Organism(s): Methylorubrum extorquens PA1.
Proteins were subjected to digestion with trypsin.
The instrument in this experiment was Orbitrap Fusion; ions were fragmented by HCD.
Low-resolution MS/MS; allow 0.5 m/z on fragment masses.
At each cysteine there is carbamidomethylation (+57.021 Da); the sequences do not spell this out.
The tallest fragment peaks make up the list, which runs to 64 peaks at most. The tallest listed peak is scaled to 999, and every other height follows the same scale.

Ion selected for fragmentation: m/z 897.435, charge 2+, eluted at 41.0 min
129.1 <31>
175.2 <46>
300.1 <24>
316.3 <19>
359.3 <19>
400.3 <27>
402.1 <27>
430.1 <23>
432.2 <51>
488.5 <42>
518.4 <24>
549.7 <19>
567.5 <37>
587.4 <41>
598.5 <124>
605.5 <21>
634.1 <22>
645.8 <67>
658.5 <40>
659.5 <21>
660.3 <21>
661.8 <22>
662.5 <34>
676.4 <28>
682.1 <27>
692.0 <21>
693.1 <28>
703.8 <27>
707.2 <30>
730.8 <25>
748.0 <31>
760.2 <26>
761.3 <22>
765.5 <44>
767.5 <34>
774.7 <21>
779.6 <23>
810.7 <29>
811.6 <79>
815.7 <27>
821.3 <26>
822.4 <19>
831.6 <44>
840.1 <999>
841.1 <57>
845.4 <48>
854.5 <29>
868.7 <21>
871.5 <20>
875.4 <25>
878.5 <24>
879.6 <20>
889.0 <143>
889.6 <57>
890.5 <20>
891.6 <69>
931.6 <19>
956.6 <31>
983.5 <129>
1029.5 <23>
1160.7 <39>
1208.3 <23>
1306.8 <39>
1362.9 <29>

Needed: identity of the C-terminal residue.
Residue: arginine (R).

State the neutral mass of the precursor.
The m/z less the proton mass (1.00728), all multiplied by 2, is 1792.855 Da.

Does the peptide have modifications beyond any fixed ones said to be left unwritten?
No, none to report.

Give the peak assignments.
175.2 y1 +R
488.5 y4 +VLT
811.6 y7 +PPE
1362.9 y13
682.1 y13^2
840.1 y15^2 +CR
432.2 b3 +DCR
854.5 b8
983.5 b9 +E
1306.8 b12 +PPE
779.6 b7-18
1160.7 b11-17

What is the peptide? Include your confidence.
DCRPGPNGEPPEVLTR (firm)

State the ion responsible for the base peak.
m/z 840.1 is due to y15^2, that is, the last 15 residues (CRPGPNGEPPEVLTR), charge 2+.